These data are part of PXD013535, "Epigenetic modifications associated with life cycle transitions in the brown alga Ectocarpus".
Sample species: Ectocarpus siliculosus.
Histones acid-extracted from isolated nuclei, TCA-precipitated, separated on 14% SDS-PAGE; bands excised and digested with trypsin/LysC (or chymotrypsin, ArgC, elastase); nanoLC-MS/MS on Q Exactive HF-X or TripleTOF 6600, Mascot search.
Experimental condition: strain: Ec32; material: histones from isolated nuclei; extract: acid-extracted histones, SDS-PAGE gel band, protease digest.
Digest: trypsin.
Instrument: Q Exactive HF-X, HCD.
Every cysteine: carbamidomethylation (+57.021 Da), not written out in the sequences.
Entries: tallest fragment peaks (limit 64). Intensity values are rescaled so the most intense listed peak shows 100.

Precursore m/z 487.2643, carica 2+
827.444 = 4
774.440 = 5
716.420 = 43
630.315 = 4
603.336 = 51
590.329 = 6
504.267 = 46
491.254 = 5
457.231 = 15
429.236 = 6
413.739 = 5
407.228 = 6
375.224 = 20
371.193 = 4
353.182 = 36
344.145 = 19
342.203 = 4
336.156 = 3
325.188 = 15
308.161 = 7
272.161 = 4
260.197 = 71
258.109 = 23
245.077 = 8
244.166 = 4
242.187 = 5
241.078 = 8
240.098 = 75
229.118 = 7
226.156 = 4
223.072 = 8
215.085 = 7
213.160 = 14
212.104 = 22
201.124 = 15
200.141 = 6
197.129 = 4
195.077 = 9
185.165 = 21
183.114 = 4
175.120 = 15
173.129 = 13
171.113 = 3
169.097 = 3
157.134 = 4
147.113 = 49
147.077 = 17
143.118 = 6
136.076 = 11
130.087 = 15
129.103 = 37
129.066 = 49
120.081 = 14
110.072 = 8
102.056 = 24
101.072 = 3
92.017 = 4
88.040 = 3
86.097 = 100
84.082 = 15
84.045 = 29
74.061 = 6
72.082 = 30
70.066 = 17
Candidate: EQLVEDIK
Confidence in the match: 0.99
Elemental formula: C42H72N10O16
Calculated monoisotopic mass: 972.5128 Da
Intensity explained: 72%
Organism: Ectocarpus siliculosus
Observed mass: 972.514 Da
Ions assigned:
827.444 = 4 <?>
774.440 = 5 <?>
716.420 = 43 <y6>
630.315 = 4 <?>
603.336 = 51 <y5>
590.329 = 6 <?>
504.267 = 46 <y4>
491.254 = 5 <?>
457.231 = 15 <internal LVED>
429.236 = 6 <?>
413.739 = 5 <y7-H2O^2>
407.228 = 6 <?>
375.224 = 20 <y3>
371.193 = 4 <b3>
353.182 = 36 <b3-H2O>
344.145 = 19 <internal VED>
342.203 = 4 <internal LVE>
336.156 = 3 <?>
325.188 = 15 <?>
308.161 = 7 <?>
272.161 = 4 <?>
260.197 = 71 <y2>
258.109 = 23 <b2>
245.077 = 8 <internal ED>
244.166 = 4 <?>
242.187 = 5 <y2-H2O>
241.078 = 8 <?>
240.098 = 75 <b2-H2O>
229.118 = 7 <internal VE>
226.156 = 4 <?>
223.072 = 8 <?>
215.085 = 7 <?>
213.160 = 14 <internal LV>
212.104 = 22 <?>
201.124 = 15 <internal VE-CO>
200.141 = 6 <?>
197.129 = 4 <?>
195.077 = 9 <?>
185.165 = 21 <internal LV-CO>
183.114 = 4 <?>
175.120 = 15 <?>
173.129 = 13 <?>
171.113 = 3 <?>
169.097 = 3 <?>
157.134 = 4 <?>
147.113 = 49 <y1>
147.077 = 17 <?>
143.118 = 6 <?>
136.076 = 11 <?>
130.087 = 15 <y1-NH3>
129.103 = 37 <y1-H2O>
129.066 = 49 <?>
120.081 = 14 <?>
110.072 = 8 <?>
102.056 = 24 <a1>
101.072 = 3 <immonium Q>
92.017 = 4 <?>
88.040 = 3 <immonium D>
86.097 = 100 <immonium L/I>
84.082 = 15 <immonium K-NH3>
84.045 = 29 <immonium E-H2O>
74.061 = 6 <?>
72.082 = 30 <immonium V>
70.066 = 17 <?>